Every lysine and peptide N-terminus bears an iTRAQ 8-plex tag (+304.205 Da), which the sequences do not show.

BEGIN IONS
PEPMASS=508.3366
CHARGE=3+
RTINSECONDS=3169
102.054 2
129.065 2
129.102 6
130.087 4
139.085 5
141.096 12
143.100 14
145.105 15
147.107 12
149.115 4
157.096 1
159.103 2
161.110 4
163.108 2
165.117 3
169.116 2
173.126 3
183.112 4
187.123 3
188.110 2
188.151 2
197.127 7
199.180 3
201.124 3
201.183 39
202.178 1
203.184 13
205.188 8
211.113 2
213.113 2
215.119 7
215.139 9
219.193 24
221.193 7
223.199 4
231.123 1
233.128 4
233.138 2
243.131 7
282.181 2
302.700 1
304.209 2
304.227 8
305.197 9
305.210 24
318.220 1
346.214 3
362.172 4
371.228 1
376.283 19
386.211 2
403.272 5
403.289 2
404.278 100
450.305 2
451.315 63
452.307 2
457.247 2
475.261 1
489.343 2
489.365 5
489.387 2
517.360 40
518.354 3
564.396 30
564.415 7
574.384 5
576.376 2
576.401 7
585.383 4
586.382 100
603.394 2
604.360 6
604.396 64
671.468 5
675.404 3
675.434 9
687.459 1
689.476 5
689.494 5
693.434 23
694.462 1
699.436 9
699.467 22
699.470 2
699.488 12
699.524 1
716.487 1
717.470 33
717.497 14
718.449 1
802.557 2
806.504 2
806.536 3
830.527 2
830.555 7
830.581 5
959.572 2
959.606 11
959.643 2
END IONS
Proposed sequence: VLSLIEIK
Confidence: very strong, 99%
Chemical formula: C57[13C]14H127N15[15N]2O18 | Error: -5.0 ppm | Bonds covered: 7 of 7 | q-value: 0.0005 | Neutral mass: 1521.988 Da | Order taken from the database: none
Fragment annotation: 102.054: imm. E; 173.126: int. LS-CO; 183.112: int. LS-H2O; 201.124: int. LS; 215.139: int. IE-CO; 243.131: int. IE; 305.210: tag ion; 376.283: a1; 404.278: b1; 451.315: y1; 489.365: a2; 517.360: b2; 518.354: b2 isotope; 564.396: y2; 576.401: a3; 586.382: b3-H2O; 604.396: b3; 675.434: y3-H2O; 689.476: a4; 693.434: y3; 699.470: b4-H2O; 717.470: b4; 802.557: a5; 806.536: y4; 830.555: b5; 959.606: b6

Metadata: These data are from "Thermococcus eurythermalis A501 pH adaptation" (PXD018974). Organism of origin: Thermococcus eurythermalis. Proteins were cut into peptides with trypsin. Instrument = TripleTOF 5600.